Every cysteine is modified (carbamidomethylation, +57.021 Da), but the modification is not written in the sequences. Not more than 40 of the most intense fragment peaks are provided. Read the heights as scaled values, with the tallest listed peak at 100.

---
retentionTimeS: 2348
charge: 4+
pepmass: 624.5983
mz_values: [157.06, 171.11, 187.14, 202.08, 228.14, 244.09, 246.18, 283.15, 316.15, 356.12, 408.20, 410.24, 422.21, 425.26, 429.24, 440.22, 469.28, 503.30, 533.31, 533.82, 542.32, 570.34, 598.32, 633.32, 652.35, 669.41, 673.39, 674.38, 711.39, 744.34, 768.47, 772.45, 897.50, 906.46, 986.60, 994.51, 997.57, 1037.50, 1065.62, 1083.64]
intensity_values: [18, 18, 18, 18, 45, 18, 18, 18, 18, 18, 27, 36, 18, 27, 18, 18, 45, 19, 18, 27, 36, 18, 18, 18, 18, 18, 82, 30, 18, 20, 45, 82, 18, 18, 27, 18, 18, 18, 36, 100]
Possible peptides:
#1 AGVIQSIVENSSNLPTLVGLQEVK (prob. 90%)
Chemical formula: C109H187N29O37
Bonds covered: 9 of 23
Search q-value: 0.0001
Precursor neutral mass: 2494.364 Da
Stretches of unproven order: A1-V3, I4-Q5, S6-V8, N10-L14, T16-L17, G19-E22, V23-K24
Assignments: [(228.14, "b(3)"), (244.09, "EN internal"), (246.18, "y(2)"), (469.28, "b(5)"), (533.31, "y(10)-H2O(2+)"), (542.32, "y(10)(2+)"), (673.39, "y(6)"), (768.47, "b(8)"), (772.45, "y(7)"), (897.50, "b(9)"), (986.60, "y(9)"), (994.51, "b(10)-NH3"), (1065.62, "y(10)-H2O"), (1083.64, "y(10)")]

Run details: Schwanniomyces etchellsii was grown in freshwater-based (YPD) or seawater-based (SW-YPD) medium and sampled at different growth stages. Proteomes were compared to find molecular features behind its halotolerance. The proteins were cleaved with trypsin. Source instrument: TripleTOF 6600+.